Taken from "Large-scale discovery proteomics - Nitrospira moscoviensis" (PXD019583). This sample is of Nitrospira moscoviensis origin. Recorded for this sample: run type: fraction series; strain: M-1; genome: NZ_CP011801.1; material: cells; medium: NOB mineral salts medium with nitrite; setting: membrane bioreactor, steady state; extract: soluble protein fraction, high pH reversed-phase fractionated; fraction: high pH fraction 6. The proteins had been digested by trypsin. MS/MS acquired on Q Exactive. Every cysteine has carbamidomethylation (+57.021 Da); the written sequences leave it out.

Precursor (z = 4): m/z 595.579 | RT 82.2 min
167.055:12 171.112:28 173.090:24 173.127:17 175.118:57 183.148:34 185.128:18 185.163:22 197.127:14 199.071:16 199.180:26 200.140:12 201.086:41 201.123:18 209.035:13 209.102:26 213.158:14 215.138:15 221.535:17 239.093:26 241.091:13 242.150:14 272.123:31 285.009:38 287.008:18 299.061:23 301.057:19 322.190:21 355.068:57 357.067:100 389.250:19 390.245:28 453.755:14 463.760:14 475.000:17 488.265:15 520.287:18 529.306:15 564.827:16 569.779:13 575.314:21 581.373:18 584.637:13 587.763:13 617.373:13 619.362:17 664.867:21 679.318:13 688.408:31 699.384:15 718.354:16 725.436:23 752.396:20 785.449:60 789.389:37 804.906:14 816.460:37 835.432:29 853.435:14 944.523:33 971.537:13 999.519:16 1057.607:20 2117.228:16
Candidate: AHITTIDTVVAEALQQAQVSKR
Certainty: 0.99
PTMs: none
Formula: C102H175N31O34
Calculated monoisotopic mass: 2378.2918 Da
Explained intensity: 30%
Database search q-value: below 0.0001
Measured neutral mass: 2378.287 Da
Residues whose order the peaks leave open: A1-H2, T4-D7, A11-E12, Q18-V19, S20-K21
Peak identities: 175.118 [y(1)], 816.460 [y(7)], 944.523 [y(8)], 688.408 [y(6)], 272.123 [int. AEA], 835.432 [b(8)-18], 390.245 [y(3)], 209.102 [b(2)], 322.190 [b(3)], 664.867 [y(12)(2+)], 1057.607 [y(9)], 752.396 [b(7)], 619.362 [b(6)-18], 564.827 [y(10)(2+)], 529.306 [y(9)(2+)], 853.435 [b(8)], 463.760 [y(8)-18(2+)], 617.373 [y(5)]